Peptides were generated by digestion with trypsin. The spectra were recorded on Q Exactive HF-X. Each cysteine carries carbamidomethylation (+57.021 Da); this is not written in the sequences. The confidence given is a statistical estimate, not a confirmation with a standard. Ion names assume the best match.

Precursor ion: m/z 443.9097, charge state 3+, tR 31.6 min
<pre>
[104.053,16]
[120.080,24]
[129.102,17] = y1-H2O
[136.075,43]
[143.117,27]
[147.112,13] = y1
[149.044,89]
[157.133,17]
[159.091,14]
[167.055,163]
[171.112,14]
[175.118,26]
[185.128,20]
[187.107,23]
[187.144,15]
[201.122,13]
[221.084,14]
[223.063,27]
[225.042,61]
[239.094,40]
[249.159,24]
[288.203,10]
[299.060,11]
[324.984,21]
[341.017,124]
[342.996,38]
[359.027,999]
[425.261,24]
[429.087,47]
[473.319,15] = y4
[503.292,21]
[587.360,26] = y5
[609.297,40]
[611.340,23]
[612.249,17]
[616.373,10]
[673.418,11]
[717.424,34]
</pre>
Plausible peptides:
1. QSVEADINGLRK, fairly high
Monoisotopic mass: 1328.7048 Da
Precursor mass error: +1.8 ppm
Bond coverage: 3 of 11
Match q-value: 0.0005